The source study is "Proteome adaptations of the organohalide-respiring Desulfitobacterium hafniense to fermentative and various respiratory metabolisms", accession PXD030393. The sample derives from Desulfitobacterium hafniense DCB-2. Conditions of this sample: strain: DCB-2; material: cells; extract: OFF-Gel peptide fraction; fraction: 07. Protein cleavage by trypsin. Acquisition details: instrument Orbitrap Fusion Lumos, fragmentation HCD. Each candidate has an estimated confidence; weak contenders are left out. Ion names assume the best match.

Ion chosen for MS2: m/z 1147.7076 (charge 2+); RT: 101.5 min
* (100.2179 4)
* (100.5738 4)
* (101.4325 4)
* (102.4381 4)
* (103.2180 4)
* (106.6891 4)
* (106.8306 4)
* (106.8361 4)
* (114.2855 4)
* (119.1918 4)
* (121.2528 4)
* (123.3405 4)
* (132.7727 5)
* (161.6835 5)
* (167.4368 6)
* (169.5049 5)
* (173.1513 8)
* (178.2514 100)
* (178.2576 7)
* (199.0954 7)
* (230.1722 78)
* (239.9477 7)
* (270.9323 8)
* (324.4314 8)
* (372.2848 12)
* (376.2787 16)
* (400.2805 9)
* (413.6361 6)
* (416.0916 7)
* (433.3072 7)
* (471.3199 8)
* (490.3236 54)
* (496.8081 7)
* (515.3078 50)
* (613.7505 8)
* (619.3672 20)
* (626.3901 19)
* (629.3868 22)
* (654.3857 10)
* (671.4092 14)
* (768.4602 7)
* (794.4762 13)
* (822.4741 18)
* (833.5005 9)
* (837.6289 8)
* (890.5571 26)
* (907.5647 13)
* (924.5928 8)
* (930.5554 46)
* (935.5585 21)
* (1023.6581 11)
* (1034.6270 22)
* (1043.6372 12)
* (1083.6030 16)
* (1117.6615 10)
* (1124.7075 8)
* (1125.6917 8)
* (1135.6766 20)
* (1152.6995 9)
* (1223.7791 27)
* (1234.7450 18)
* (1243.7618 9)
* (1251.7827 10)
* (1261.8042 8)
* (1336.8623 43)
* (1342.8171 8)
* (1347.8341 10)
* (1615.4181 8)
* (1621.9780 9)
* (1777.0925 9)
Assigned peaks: 230.1722 whole tag, 490.3236 y3, 515.3078 b3, 930.5554 y7, 1223.7791 a10, 890.5571 y15²⁺, 1034.6270 b8-NH3, 935.5585 b7-NH3, 1135.6766 b9-NH3, 619.3672 y4, 626.3901 b10²⁺, 822.4741 b6-NH3, 1234.7450 b10-NH3, 376.2787 y1, 671.4092 b4, 1043.6372 y8, 372.2848 a2, 1251.7827 b10, 1347.8341 b11-NH3, 654.3857 b4-NH3, 1152.6995 b9, 1243.7618 y10, 833.5005 y6, 400.2805 b2, 1124.7075 y9-H2O, 1125.6917 y9-NH3, 1342.8171 y11, 768.4602 b5
Leading candidate: [TMT6plex]-GIDRPAIVTVLPTLEGGK[TMT6plex]
Match confidence: 99%
Modifications: a TMT 6/10/11-plex tag on the N-terminus and a TMT 6/10/11-plex tag on K18
Formula: C98[13C]8H182N24[15N]2O29
Calculated mass: 2293.3775 Da
Error: +10.1 ppm
Intensity explained: 57%
Bonds covered: 13 of 17
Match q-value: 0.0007
From protein: Phosphate acyltransferase (plsX, B8FRS7)
Position in protein: 118-135
Protein's organism: Desulfitobacterium hafniense
Order not shown by the fragments: G1-I2, A6-I7, T13-L14